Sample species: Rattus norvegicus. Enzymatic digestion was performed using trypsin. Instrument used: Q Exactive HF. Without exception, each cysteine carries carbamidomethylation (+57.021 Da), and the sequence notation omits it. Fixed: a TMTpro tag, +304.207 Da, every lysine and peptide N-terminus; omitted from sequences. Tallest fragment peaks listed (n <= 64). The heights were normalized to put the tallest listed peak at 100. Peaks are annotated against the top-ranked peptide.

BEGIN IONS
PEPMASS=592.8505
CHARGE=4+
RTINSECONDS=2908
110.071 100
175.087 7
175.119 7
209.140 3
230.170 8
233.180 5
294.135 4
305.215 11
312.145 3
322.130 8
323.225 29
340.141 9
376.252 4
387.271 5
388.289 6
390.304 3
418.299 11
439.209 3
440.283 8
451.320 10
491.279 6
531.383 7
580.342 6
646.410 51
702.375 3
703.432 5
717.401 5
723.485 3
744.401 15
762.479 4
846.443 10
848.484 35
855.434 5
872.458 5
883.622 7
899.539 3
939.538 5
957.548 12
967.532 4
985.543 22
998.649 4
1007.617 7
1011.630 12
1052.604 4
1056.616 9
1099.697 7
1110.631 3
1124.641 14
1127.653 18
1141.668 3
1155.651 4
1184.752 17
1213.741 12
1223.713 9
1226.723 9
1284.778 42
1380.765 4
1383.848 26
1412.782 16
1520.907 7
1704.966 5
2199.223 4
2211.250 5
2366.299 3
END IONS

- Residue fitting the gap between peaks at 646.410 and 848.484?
  Between the peaks lies a gap of 202.074, matching tryptophan (W) with oxidation, for which the residue mass is 202.074.

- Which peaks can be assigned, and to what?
  110.07 H immonium
646.41 b(3)+
1284.78 y(6)+
848.48 b(4)+
1383.85 y(7)+
985.54 b(5)+
1127.65 a(7)+
1213.74 y(5)+
957.55 a(5)+
418.30 b(1)+
305.22 tag ion
451.32 y(1)+
340.14 int. W(ox)H
1520.91 y(8)+
883.62 y(2)+
531.38 b(2)+
1099.70 y(4)+
1704.97 y(9)-H2O+
967.53 b(5)-H2O+
998.65 y(3)+
1155.65 b(7)+
390.30 a(1)+
439.21 int. W(ox)HV
312.15 int. W(ox)H-CO

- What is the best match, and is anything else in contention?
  {"ILDW(ox)HVANTDKK": 0.90}

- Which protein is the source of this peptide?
  Transaldolase (Taldo1, Q9EQS0), residues 193 to 204.

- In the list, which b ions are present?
  b1, b2, b3, b4, b5 and b7.